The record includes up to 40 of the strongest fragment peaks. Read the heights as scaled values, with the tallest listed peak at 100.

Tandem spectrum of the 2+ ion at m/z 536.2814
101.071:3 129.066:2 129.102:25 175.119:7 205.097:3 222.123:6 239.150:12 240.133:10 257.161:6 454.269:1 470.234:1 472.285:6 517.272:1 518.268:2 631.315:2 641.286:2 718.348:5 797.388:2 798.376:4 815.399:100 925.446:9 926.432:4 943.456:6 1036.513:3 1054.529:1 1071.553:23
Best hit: KQPSNNLDR, 99%
PTMs: none
Elemental formula: C43H74N16O16
Theoretical neutral mass: 1070.5469 Da
Share of listed intensity explained: 79%
Bond coverage: 6 of 8
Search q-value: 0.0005
Fragment ions: Q immonium (101.071) | y1+ (175.119) | b2-H2O+ (239.150) | b2-NH3+ (240.133) | b2+ (257.161) | y4+ (517.272) | y5+ (631.315) | internal-PSNNLD (641.286) | y6+ (718.348) | y7-H2O+ (797.388) | y7-NH3+ (798.376) | y7+ (815.399) | y8-H2O+ (925.446) | y8-NH3+ (926.432) | y8+ (943.456) | p+ (1071.553)

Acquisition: enzyme=trypsin. Tandem mass spectra were obtained on Orbitrap Fusion Lumos.